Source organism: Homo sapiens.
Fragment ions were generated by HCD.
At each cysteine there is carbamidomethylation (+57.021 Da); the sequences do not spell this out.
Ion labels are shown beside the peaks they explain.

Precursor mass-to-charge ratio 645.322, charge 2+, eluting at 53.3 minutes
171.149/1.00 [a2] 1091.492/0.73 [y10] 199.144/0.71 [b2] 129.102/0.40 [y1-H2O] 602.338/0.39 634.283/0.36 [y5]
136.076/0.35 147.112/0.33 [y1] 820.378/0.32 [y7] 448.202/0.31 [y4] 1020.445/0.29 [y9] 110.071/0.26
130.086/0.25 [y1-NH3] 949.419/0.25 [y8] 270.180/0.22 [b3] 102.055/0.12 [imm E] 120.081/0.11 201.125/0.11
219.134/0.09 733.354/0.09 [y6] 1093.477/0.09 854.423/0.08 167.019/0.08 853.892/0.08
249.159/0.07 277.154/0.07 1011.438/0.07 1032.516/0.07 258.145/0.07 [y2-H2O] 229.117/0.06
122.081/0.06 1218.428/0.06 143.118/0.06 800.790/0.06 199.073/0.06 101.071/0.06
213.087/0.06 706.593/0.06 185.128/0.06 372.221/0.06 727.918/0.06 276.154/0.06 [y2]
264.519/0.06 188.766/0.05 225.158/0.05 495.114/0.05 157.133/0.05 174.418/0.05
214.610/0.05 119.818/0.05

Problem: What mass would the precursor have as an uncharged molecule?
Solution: 1288.629 Da, where the mass equals 2 times (m/z − 1.00728).

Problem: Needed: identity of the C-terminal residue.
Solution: K, that is, lysine.

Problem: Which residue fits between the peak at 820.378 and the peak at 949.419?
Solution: The spacing comes out at 129.041. That corresponds to glutamate (E), residue mass 129.043.

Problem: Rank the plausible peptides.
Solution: VVAAESVWGDEK
Est. probability: 0.99

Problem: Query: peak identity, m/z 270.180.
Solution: For m/z 270.180, the assignment is b3: the first 3 residues (VVA), charge 1+.

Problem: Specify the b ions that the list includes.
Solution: b2 and b3.

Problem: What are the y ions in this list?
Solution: y1, y2, y4, y5, y6, y7, y8, y9 and y10.